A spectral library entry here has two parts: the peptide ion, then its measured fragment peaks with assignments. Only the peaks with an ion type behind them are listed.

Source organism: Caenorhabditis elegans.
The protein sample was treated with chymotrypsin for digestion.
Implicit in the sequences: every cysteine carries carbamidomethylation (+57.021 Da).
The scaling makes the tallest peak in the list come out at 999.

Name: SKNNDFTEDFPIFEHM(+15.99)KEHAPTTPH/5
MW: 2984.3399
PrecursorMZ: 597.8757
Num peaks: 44
156.08 425 y1
183.15 397 int(PI-CO)
203.10 179 int(TT)
211.14 230 int(PI)
216.13 154 b2
227.07 104 int(ED-H2O)
229.09 69 int(NN)
231.10 195 int(TE)
235.11 288 int(DF-CO)
235.12 424 y2-H2O
245.08 182 int(ED)
253.13 999 y2
263.10 65 int(DF)
344.12 126 int(NND)
346.12 309 int(TED)
354.18 93 y3
358.21 87 int(FPI)
360.16 64 int(DFP)
414.18 72 int(FEH)
455.22 59 y4
487.26 62 int(PIFE)
534.27 67 y5-H2O
541.24 58 b5-H2O
552.28 849 y5
559.25 752 b5
623.32 235 y6
689.29 120 b6-NH3
760.37 209 y7
807.36 134 b7
889.42 77 y8
1017.51 66 y9
1033.42 102 b9-H2O
1051.43 160 b9
1100.55 90 y10-CH4SO
1301.61 137 y11
1430.65 85 y12
1513.72 186 y13-CH4SO
1559.71 59 y13-H2O
1577.71 415 y13
1626.80 79 y14-CH4SO
1690.80 138 y14
1723.86 418 y15-CH4SO
1787.85 732 y15
1934.92 69 y16
Conf.: 99%

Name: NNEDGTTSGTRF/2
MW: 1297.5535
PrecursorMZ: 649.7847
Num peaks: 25
201.10 77 a2
212.07 376 b2-NH3
216.10 51 int(NE-CO)
226.08 42 int(NE-H2O)
229.09 398 b2
244.09 65 int(NE)
305.16 70 y2-NH3
322.19 68 y2
341.11 197 b3-NH3
358.14 124 b3
423.24 48 y3
456.14 50 b4-NH3
463.23 24 y4-NH3
480.26 297 y4
567.29 528 y5
668.34 648 y6
751.38 26 y7-H2O
769.39 220 y7
808.40 85 y8-H2O
826.41 999 y8
923.42 162 y9-H2O
941.43 834 y9
1052.47 141 y10-H2O
1070.48 438 y10
1167.50 32 y11-NH3
Conf.: 99%

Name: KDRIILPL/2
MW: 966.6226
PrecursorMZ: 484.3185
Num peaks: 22
132.10 20 y1
211.14 17 y2-H2O
229.15 999 y2
342.24 28 y3
361.74 16 b6-NH3 2+
370.25 32 b6 2+
383.20 16 b3-NH3
400.23 87 b3
496.29 32 b4-NH3
496.36 29 int(RIIL)
513.32 99 b4
598.40 318 a5
608.39 21 b5-H2O
609.37 57 b5-NH3
626.40 306 b5
711.49 636 a6
722.46 47 b6-NH3
724.51 11 y6
739.48 536 b6
808.54 56 a7
836.54 42 b7
839.54 33 y7
Conf.: 99%

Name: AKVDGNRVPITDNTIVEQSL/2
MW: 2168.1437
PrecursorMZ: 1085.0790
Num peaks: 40
198.09 84 int(NT-H2O)
200.14 157 b2
213.16 67 int(IV)
215.14 74 int(IT)
216.10 70 int(NT)
219.13 153 y2
229.12 149 int(VE)
240.10 226 int(EQ-H2O)
258.11 141 int(EQ)
281.20 64 b3-H2O
329.18 291 y3-H2O
331.13 127 int(TDN)
357.18 80 int(VEQ)
414.24 99 b4
432.17 88 int(TDNT)
541.26 74 int(PITDN)
642.31 84 int(PITDNT)
724.38 104 b7-NH3
812.48 399 a8
823.44 63 b8-NH3
840.47 341 b8
847.47 118 b16 2+
1022.61 338 a10
1050.61 354 b10
1123.66 74 a11
1133.65 99 b11-H2O
1151.66 78 b11
1266.68 754 b12
1380.73 290 b13
1453.78 295 a14
1463.76 730 b14-H2O
1481.78 999 b14
1566.87 586 y14-H2O
1576.84 135 b15-H2O
1594.86 426 b15
1665.93 364 a16
1693.92 213 b16
1755.93 112 y16
1794.98 98 a17
1822.97 244 b17
Conf.: 99%

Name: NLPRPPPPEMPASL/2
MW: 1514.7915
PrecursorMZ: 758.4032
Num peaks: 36
132.10 37 y1
141.10 145 int(PA-CO)
159.08 31 int(AS)
169.10 288 int(PA)
195.11 20 int(PP)
200.14 326 a2
219.13 152 y2
228.13 121 b2
238.12 53 int(PAS-H2O)
254.16 99 int(PR)
256.13 213 int(PAS)
272.16 32 y3-H2O
300.14 65 int(MPA)
324.16 29 int(PPE)
369.21 83 y4-H2O
387.23 321 y4
453.30 28 a4
481.29 184 b4
500.26 19 y5-H2O
518.26 64 y5
565.30 26 b10 2+
578.34 32 b5
649.30 24 int(PPPPEM)
841.41 56 y8
938.48 27 y9
970.55 221 a9
981.52 32 b9-NH3
998.54 999 b9
1035.52 119 y10
1101.59 632 a10
1111.58 20 b10-H2O
1112.56 52 b10-NH3
1129.58 717 b10
1269.68 71 a12
1288.67 282 y12
1297.67 33 b12
Conf.: 99%